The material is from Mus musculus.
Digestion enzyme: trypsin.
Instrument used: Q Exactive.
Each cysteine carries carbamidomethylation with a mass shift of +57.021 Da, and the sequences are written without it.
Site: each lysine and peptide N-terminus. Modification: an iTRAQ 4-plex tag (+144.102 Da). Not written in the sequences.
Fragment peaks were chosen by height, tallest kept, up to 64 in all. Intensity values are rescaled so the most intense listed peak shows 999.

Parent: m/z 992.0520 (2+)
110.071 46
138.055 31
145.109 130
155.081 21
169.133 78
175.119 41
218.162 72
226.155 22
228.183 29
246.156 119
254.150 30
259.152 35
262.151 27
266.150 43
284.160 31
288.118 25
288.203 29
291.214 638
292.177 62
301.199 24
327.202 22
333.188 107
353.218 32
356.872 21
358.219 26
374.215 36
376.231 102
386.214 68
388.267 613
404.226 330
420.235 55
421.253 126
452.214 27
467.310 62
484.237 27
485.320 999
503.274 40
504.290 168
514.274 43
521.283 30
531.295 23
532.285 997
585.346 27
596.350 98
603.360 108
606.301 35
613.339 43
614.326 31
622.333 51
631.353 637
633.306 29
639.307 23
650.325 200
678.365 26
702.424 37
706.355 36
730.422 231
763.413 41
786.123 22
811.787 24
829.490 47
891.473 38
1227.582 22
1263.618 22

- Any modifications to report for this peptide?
  None.

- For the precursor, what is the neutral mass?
  1982.089 Da, i.e. (m/z − 1.00728) × 2.

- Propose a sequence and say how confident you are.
  TSAQVVVGPVSEAEPPK
ID confidence: 0.99

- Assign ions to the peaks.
  cleaved tag = 145.109, internal GP = 155.081, a_1 = 218.162, b_1 = 246.156, internal VGP = 254.150, internal PVS-18 = 266.150, internal PVS = 284.160, internal SEA = 288.118, y_1 = 291.214, internal QVV = 327.202, b_2 = 333.188, internal VVGP = 353.218, a_3 = 376.231, b_3-18 = 386.214, y_2 = 388.267, b_3 = 404.226, y_3-18 = 467.310, internal PVSEA = 484.237, y_3 = 485.320, a_4 = 504.290, b_4-18 = 514.274, b_4 = 532.285, y_4-18 = 596.350, a_5 = 603.360, b_5-18 = 613.339, b_5-17 = 614.326, b_5 = 631.353, a_6 = 702.424, b_6 = 730.422, b_7 = 829.490

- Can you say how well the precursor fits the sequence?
  The m/z should be 992.0537 in theory, so the error is -1.7 ppm.

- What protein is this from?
  Calcium-binding tyrosine phosphorylation-regulated protein (Cabyr, Q9D424), residues 238 to 254.

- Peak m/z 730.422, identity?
  m/z 730.422 is due to b_6, that is, the first 6 residues (TSAQVV), charge 1+.

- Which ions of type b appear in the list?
  b1, b2, b3, b4, b5, b6 and b7.